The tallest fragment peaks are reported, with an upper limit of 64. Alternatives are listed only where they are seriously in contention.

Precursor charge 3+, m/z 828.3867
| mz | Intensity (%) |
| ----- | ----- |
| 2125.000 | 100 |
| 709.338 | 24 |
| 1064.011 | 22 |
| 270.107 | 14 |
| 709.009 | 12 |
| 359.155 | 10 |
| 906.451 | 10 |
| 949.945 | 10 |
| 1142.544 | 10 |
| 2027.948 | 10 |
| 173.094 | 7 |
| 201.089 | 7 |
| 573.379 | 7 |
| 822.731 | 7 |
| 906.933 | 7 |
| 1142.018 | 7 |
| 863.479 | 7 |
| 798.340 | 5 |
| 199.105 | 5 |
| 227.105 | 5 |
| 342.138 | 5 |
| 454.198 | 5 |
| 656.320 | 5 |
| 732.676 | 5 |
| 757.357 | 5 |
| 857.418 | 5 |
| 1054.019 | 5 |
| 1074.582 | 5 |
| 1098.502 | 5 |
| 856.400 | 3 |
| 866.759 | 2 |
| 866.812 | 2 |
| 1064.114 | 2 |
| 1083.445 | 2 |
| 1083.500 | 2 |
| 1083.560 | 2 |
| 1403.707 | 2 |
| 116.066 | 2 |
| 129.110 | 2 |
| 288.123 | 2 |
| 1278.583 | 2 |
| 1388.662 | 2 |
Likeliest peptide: AESAPESTGNEATRGPATDEVTHR
ID confidence: good, 90%
Modified residues: none
Explained intensity: 53%
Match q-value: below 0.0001
Order not fixed by the main ion series: A1-E2, T8-A17, T18-R24
Annotation:
857.418  y7
906.451  y17++
949.945  y18++
2027.948  y19
2125.000  y20
1098.502  y21++
1142.018  y22++
201.089  b2
288.123  b3
359.155  b4
270.107  b3-H2O
173.094  a2
227.105  internal PE

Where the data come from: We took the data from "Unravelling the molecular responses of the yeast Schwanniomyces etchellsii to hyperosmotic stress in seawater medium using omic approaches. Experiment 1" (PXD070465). Recorded for this sample: organism: Schwanniomyces etchellsii; strain: CECT 11406; material: yeast cells. Peptides were produced with trypsin as the protease. Mass spectrometer: TripleTOF 6600+.